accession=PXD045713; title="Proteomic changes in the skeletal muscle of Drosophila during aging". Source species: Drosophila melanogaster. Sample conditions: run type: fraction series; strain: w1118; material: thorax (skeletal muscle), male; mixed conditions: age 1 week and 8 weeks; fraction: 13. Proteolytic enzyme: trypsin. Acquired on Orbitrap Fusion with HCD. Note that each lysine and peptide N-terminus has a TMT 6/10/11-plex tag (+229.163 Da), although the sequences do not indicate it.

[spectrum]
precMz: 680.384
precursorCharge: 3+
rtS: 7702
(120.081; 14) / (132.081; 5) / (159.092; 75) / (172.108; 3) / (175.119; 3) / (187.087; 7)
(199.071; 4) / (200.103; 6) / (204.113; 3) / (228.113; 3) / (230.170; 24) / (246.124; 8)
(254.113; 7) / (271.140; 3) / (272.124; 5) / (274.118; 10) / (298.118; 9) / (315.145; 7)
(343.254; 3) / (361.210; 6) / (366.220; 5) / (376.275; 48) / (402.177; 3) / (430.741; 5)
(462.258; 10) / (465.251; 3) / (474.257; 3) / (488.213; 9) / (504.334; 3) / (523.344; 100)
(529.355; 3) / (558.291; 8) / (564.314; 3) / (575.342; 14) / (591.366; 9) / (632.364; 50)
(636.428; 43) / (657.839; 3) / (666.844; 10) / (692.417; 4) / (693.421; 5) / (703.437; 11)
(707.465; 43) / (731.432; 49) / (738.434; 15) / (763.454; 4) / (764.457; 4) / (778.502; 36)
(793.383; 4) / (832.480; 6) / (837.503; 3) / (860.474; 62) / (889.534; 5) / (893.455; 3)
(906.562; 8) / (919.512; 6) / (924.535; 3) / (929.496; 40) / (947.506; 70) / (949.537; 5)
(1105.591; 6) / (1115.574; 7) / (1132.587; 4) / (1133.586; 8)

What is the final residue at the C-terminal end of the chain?
Residue: lysine (K).

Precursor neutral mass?
The calculation (m/z − 1.00728) × 3 returns 2038.130 Da.

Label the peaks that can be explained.
  120.08 imm F
  159.09 imm W
  172.11 QA-CO internal
  200.10 QA internal
  230.17 whole tag
  246.12 SW-CO internal
  271.14 QAA internal
  274.12 SW internal
  315.15 WQ internal
  361.21 b1
  376.28 y1
  402.18 SWQ internal
  462.26 b2
  523.34 y2
  575.34 b3
  632.36 b4
  636.43 y3
  703.44 a5
  707.47 y4
  731.43 b5
  778.50 y5
  832.48 a6
  860.47 b6
  889.53 y6-NH3
  906.56 y6
  919.51 a7
  929.50 b7-H2O
  947.51 b7
  1105.59 a8
  1115.57 b8-H2O
  1133.59 b8

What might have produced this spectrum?
MTLGVESWQAAIFK
Confidence: 99%
Alternative assignments: n/a

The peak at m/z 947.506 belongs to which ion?
m/z 947.506 is due to b7, that is, the first 7 residues (MTLGVES), charge 1+.

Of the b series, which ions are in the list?
b1, b2, b3, b4, b5, b6, b7 and b8.